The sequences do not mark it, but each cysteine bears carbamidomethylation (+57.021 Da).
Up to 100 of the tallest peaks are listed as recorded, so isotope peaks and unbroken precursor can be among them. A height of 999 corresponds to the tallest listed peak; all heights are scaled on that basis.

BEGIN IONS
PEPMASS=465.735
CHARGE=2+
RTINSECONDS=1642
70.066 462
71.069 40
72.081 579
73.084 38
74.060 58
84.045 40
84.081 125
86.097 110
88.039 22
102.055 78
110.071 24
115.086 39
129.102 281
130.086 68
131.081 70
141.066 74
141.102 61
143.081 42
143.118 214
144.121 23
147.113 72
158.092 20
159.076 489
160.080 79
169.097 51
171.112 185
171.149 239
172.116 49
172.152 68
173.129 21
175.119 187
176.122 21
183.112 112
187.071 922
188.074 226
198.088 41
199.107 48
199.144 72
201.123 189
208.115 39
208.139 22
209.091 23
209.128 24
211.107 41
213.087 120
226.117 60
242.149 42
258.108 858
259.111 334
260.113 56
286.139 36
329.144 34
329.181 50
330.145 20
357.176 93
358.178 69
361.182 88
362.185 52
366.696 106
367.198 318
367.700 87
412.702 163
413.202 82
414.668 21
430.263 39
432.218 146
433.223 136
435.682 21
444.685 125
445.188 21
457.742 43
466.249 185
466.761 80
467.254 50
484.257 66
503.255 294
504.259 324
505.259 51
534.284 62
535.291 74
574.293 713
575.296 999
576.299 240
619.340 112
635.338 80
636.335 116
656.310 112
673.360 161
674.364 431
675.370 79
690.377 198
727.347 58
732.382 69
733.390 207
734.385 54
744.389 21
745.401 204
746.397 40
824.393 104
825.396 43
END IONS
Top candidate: DAAVAAAGER (99%)
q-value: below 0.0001
Source protein: Phenylalanine--tRNA ligase beta subunit (pheT, A0A9R0UB49)
Position in protein: 839-848
Organism: Amycolatopsis mediterranei
Precursor neutral mass: 929.455 Da
Identified fragments: b2 187.071, b3 258.108, y6 574.293, imm. V 72.081, a2 159.076, b3 iso1 259.111, y5 503.255, b2 iso1 188.074, y1 175.119, y7 673.360, y4 432.218, b4 357.176, y3 361.182, a2 iso1 160.080, imm. E 102.055, b3 iso2 260.113, a4 329.181, int AAV 242.149, imm. E-H2O 84.045, imm. V iso1 73.084, int AAGE 329.144, a1 88.039, y1 iso1 176.122, y1-NH3 158.092

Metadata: Sample species: Amycolatopsis mediterranei S699. Sample conditions: material: cells. Protease for the digest: trypsin. Instrument used: Q Exactive.